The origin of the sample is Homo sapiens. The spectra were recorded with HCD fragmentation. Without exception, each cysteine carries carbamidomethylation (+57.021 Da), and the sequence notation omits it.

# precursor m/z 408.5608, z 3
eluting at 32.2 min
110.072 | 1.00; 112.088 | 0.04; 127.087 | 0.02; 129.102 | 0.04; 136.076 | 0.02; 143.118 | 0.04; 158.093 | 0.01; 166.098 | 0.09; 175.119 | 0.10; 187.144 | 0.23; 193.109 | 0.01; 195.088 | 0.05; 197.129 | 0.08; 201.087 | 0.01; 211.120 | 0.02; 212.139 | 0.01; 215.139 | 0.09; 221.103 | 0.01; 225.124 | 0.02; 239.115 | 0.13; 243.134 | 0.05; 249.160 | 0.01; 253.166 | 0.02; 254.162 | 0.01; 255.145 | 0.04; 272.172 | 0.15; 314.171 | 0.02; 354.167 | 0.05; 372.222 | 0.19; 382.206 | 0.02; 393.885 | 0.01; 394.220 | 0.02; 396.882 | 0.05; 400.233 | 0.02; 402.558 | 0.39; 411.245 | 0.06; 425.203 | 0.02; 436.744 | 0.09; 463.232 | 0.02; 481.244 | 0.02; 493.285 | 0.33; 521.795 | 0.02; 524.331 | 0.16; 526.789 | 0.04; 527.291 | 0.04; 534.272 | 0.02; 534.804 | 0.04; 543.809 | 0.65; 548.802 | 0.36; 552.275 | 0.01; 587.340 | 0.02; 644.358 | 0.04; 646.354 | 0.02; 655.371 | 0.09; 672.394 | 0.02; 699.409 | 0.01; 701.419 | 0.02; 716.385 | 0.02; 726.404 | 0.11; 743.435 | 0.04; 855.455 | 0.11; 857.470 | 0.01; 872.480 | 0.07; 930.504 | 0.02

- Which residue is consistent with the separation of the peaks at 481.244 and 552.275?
  Spacing 71.031 -> alanine (A), residue mass 71.037.

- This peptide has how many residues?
  Residues: 10.

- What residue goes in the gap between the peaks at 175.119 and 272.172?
  The residue mass of proline (P) is 97.053, which matches the gap of 97.053.

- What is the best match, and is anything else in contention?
  HTLEAMLRPR
Probability: 99%

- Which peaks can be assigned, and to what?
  {"110.072": "imm(H)", "543.809": "y9^2", "402.558": "prec-H2O^3", "493.285": "y8^2", "187.144": "int. TL-CO", "372.222": "y6^2", "524.331": "y4-NH3", "272.172": "y2", "239.115": "b2", "726.404": "y6-NH3", "855.455": "y7-NH3", "175.119": "y1", "215.139": "int. TL", "436.744": "y7^2", "655.371": "y5-NH3", "197.129": "int. TL-H2O", "872.480": "y7", "411.245": "y3-NH3", "243.134": "int. LE", "534.804": "y9-H2O^2", "255.145": "y2-NH3", "112.088": "imm(R-NH3)", "743.435": "y6", "481.244": "b4", "211.120": "a2", "534.272": "b5-H2O", "463.232": "b4-H2O", "225.124": "int. LE-H2O", "314.171": "int. LEA", "672.394": "y5", "254.162": "y2-H2O", "552.275": "b5", "221.103": "b2-H2O", "158.093": "y1-NH3", "201.087": "int. EA"}